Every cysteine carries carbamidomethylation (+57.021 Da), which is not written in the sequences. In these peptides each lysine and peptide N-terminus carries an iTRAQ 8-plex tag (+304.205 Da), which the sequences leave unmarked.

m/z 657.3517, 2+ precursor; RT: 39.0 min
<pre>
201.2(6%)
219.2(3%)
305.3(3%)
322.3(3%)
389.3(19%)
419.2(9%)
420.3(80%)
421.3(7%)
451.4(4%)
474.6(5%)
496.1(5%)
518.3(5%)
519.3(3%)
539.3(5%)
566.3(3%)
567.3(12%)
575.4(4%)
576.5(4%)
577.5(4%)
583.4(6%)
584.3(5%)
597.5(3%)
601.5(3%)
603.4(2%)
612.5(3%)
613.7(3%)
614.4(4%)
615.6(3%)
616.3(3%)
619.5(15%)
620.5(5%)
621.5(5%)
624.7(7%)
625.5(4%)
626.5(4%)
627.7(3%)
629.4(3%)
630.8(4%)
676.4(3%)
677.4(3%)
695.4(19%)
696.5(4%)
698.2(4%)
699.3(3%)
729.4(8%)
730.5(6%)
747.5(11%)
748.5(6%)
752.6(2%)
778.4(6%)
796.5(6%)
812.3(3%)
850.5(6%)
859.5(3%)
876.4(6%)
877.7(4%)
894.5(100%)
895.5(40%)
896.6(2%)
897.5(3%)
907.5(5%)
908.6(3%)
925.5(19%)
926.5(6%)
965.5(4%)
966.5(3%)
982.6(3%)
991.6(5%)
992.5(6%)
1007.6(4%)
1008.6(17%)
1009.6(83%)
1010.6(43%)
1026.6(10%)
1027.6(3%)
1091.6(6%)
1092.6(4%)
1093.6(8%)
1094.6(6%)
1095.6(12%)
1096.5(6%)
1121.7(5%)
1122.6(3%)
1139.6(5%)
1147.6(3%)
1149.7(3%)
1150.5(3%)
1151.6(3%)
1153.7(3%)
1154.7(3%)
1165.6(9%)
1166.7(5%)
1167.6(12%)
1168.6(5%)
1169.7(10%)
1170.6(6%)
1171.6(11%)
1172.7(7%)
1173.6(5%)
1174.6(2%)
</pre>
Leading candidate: DFQTETIR - confident, 99%
Error: -3.1 ppm
Intensity explained: 61%
Peak assignments: 389.3 y(3), 420.3 b(1), 421.3 b(1) isotope, 518.3 y(4), 567.3 b(2), 601.5 y(5)-H2O, 619.5 y(5), 620.5 y(5) isotope, 695.4 b(3), 696.5 b(3) isotope, 747.5 y(6), 748.5 y(6) isotope, 778.4 b(4)-H2O, 796.5 b(4), 894.5 y(7), 895.5 y(7) isotope, 907.5 b(5)-H2O, 925.5 b(5), 926.5 b(5) isotope, 1008.6 b(6)-H2O, 1009.6 b(6)-NH3, 1010.6 b(6)-NH3 isotope, 1026.6 b(6), 1027.6 b(6) isotope, 1121.7 b(7)-H2O, 1139.6 b(7)

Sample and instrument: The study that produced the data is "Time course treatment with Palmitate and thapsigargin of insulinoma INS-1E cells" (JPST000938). The sample originates from Rattus rattus. Conditions of this sample: material: INS-1E insulinoma cells; strain: INS-1E. Digestion protease: trypsin. Note that the data were acquired on LTQ Orbitrap Velos with CID fragmentation. Low-resolution MS/MS; allow 0.5 m/z on fragment masses.